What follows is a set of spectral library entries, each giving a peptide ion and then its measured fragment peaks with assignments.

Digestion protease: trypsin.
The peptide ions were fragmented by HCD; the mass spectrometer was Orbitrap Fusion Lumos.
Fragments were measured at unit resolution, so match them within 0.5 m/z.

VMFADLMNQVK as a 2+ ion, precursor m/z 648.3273
[155.11,45]
[191.17,9]
[203.11,78] "a_2"
[204.07,5]
[219.10,8]
[231.13,38] "b_2"
[243.11,4]
[246.18,6] "y_2"
[251.16,9]
[279.17,6]
[333.22,5]
[334.17,13]
[350.19,4] "a_3"
[357.24,5] "y_3-NH3"
[374.21,10] "y_3"
[378.21,11] "b_3"
[447.21,4]
[471.31,6] "y_4-NH3"
[488.31,21] "y_4"
[489.35,6] "y_4 M+1"
[602.31,6] "y_5-NH3"
[619.34,27] "y_5"
[620.34,7] "y_5 M+1"
[673.34,5]
[732.50,29] "y_6"
[733.41,11] "y_6 M+1"
[820.47,6]
[830.47,4] "y_7-NH3"
[847.47,57] "y_7"
[848.46,19] "y_7 M+1"
[901.48,4] "y_8-NH3"
[902.47,4]
[918.56,64] "y_8"
[919.51,31] "y_8 M+1"
[1048.61,8] "y_9-NH3"
[1049.54,4] "y_9-NH3 M+1"
[1065.62,100] "y_9"
[1066.59,54] "y_9 M+1"
[1196.63,13] "y_10"
[1197.64,7] "y_10 M+1"
ID confidence: high